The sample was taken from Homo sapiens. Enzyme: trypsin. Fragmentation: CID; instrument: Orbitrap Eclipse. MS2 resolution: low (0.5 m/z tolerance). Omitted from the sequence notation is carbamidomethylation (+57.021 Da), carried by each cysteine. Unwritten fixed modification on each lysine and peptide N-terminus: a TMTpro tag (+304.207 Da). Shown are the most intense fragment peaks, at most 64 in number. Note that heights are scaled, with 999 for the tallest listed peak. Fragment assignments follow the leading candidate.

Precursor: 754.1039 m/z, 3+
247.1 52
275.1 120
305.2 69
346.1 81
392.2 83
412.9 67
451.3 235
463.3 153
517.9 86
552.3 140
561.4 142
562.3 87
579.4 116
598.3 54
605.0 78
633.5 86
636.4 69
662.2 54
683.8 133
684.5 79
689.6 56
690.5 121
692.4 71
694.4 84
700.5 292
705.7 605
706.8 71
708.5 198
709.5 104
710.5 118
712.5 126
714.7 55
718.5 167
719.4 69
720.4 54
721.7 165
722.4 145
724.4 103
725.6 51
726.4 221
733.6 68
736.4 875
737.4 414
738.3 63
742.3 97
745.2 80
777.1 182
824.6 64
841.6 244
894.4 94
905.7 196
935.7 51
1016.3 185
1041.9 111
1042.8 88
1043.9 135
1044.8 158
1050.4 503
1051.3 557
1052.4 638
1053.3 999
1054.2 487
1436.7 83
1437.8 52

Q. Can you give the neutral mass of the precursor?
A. 2259.290 Da, the result of (m/z minus 1.00728) times 3.

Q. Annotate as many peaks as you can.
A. 392.2 b1+, 412.9 b2++, 451.3 y1+, 517.9 b4++ or y7-H2O++, 579.4 y2+, 633.5 b7++, 683.8 b8++, 690.5 y3-H2O+, 708.5 y3+, 709.5 y3+ M+1, 712.5 b9++, 777.1 b10++, 824.6 b2+, 841.6 b11++, 894.4 y5+, 905.7 b12++, 1052.4 y7+, 1436.7 y11+, 1437.8 y11+ M+1

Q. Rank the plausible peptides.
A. SKPLSSGTGEEQK (confidence 99%)

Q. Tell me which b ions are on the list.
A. b1, b2, b7, b8, b9, b10, b11 and b12.

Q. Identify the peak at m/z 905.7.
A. Ion: b12++. m/z: 905.7. Corresponds to the first 12 residues (SKPLSSGTGEEQ), charge 2+.

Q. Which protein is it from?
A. Protein bassoon (BSN, Q9UPA5), residues 746 to 758.